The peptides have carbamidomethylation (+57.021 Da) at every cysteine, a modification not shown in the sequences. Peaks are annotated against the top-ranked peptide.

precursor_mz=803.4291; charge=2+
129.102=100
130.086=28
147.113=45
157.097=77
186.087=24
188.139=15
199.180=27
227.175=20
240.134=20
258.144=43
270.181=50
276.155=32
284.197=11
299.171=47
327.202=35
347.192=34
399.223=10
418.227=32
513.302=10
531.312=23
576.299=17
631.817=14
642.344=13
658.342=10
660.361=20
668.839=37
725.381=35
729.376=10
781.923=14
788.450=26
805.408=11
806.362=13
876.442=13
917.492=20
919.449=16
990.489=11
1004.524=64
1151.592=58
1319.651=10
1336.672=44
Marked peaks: 147.113 = y1 +K | 276.155 = y2 +E | 347.192 = y3 +A | 418.227 = y4 +A | 531.312 = y5 +L | 660.361 = y6 +E | 788.450 = y7 +K | 917.492 = y8 +E | 1004.524 = y9 +S | 1151.592 = y10 +F | 576.299 = y10^2 | 1336.672 = y12 +GQ | 668.839 = y12^2 | 725.381 = y13^2 +L | 157.097 = b1 +(carb)-L | 270.181 = b2 +L | 327.202 = b3 +G | 130.086 = y1-NH3 | 258.144 = y2-H2O | 513.302 = y5-H2O | 642.344 = y6-H2O | 631.817 = y11-NH3^2 | 1319.651 = y12-NH3 | 129.102 = a1 | 186.087 = internal-GQ | 299.171 = internal-LGQ
Plausible peptides:
#1 (carb)-LLGQFSEKELAAEK (99%)
Modifications: carbamylation on the N-terminus
Formula: C71H116N18O24
Calculated mass: 1604.8410 Da
Explained intensity: 82%
Bond coverage: 13 of 13
From protein: Biliverdin reductase A (BLVRA, P53004)
Protein's organism: Homo sapiens
Precursor neutral mass: 1604.844 Da
Residues the ladder does not order: none

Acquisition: The sample comes from Homo sapiens. The sample: clinical group: histologically normal; time: fetal; material: testis; extract: basic reversed-phase peptide fractionation; method: basic reversed-phase fractionation, LTQ Orbitrap Elite; fraction: 07. Proteins were digested with trypsin. How were the ions fragmented? By HCD.